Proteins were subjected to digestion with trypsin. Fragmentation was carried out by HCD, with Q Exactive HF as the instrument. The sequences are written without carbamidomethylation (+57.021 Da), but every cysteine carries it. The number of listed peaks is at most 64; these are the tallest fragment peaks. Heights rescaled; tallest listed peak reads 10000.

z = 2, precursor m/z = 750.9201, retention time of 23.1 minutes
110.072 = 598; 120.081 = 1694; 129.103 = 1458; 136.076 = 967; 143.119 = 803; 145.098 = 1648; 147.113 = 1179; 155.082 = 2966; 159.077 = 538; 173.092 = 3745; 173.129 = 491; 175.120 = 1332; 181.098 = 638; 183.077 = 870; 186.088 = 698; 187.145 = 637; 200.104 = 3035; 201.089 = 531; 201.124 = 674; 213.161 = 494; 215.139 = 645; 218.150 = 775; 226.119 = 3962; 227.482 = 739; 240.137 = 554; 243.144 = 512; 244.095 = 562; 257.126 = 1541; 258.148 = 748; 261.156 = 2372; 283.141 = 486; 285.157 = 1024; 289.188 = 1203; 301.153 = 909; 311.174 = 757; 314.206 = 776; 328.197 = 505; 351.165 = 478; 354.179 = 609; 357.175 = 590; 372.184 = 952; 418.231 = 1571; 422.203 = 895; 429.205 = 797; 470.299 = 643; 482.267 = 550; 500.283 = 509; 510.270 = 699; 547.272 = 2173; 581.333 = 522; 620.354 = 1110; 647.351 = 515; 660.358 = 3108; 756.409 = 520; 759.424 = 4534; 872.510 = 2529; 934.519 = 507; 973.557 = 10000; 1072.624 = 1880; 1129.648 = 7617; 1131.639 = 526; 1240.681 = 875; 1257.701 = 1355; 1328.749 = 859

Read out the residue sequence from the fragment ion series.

The neutral mass of the precursor (m/z 750.9201, 2+) is 1499.826 Da.

y series | from C-terminus | start H2O + H+ (19.018):
y1 147.113: +128.095 = K
y2 218.150: +71.037 = A
y3 289.188: +71.038 = A
y4 418.231: +129.043 = E
y5 547.272: +129.041 = E
y6 660.358: +113.086 = L/I
y7 759.424: +99.066 = V
y8 872.510: +113.086 = L/I
y9 973.557: +101.047 = T
y10 1072.624: +99.067 = V
y11 1129.648: +57.024 = G
y12 1257.701: +128.053 = Q
y13 1328.749: +71.048 = A
Spacing between the final y ion and MH+: 172.08 = a gap that fits A + T (order open)

b ladder from the N-terminus, baseline proton = 1.007:
b2 173.092: +172.085 = a gap that fits A + T (order open)
b4 372.184: +199.092 = a gap that fits A + Q (order open)
b5 429.205: +57.021 = G

The steps fix [gap 172.085]AQGVTLVLEEAAK, where a mass stands for residues that they leave open. Any L could be I.

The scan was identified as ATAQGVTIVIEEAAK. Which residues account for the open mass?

172.085 Da is AT, whose residues add up to 172.085.
Total: 1499.820 Da calculated, 1499.826 Da from the precursor.

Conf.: high, 99%
Fragment assignments: 129.103 (y(1)-H2O), 145.098 (a(2)), 147.113 (y(1)), 155.082 (b(2)-H2O), 173.092 (b(2)), 183.077 (EA-H2O internal), 186.088 (QG internal), 187.145 (TI-CO internal), 200.104 (AQ internal), 201.089 (EA internal), 201.124 (y(2)-NH3), 213.161 (IV internal), 215.139 (TI internal), 218.150 (y(2)), 226.119 (b(3)-H2O), 257.126 (AQG internal), 283.141 (TAQ-H2O internal), 285.157 (QGV internal), 289.188 (y(3)), 301.153 (TAQ internal), 314.206 (VTI internal), 354.179 (b(4)-H2O), 372.184 (b(4)), 418.231 (y(4)), 429.205 (b(5)), 510.270 (b(6)-H2O), 547.272 (y(5)), 620.354 (y(12)-H2O(2+)), 660.358 (y(6)), 759.424 (y(7)), 872.510 (y(8)), 973.557 (y(9)), 1072.624 (y(10)), 1129.648 (y(11)), 1240.681 (y(12)-NH3), 1257.701 (y(12)), 1328.749 (y(13))